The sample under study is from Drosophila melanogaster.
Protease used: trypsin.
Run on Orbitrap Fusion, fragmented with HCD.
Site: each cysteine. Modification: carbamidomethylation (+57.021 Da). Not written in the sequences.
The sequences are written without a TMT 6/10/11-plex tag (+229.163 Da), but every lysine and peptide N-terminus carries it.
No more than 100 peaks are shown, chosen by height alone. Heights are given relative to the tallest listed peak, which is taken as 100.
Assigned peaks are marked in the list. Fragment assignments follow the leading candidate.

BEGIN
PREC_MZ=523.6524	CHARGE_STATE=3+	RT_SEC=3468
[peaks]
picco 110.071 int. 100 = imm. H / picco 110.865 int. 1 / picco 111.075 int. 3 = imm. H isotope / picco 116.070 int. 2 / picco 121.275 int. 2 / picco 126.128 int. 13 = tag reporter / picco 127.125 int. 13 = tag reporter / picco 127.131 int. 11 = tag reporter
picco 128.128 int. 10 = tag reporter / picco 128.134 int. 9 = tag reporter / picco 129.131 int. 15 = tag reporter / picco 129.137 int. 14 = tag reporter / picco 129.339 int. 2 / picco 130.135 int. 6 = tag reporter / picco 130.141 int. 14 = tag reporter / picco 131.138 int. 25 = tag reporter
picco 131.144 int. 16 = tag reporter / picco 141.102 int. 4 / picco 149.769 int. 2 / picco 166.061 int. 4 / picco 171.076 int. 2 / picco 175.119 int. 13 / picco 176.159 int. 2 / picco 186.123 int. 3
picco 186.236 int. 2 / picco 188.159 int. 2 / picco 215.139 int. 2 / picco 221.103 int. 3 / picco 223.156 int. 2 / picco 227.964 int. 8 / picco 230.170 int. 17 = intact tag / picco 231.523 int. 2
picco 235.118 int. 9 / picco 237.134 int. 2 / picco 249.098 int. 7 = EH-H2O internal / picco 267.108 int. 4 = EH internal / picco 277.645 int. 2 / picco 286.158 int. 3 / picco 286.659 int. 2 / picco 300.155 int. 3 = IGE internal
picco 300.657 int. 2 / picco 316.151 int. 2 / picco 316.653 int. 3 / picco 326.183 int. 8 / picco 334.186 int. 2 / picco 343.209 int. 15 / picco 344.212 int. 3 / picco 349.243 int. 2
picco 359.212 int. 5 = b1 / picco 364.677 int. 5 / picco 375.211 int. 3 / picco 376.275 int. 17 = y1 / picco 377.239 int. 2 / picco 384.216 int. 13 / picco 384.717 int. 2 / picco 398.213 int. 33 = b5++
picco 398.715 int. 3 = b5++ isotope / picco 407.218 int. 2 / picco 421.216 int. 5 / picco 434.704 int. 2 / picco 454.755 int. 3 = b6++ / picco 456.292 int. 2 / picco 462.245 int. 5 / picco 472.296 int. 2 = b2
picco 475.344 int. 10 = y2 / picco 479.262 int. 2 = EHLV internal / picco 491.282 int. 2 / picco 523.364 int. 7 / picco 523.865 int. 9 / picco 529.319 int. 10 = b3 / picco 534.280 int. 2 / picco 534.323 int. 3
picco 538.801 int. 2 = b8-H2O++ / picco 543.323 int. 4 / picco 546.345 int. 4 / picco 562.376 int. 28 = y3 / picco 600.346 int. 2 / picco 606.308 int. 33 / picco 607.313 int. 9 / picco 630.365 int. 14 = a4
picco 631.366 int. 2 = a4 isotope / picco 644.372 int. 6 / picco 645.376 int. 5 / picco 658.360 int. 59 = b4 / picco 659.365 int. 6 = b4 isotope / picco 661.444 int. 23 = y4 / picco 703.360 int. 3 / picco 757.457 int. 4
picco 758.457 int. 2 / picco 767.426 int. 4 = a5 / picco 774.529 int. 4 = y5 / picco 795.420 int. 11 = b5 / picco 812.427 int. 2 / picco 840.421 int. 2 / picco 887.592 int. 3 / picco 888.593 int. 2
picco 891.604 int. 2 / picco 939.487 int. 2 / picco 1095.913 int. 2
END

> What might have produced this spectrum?
EIGEHLVSVK
Certainty: firm, 99%

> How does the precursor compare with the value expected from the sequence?
Error in ppm: +0.9 (calculated m/z 523.6519).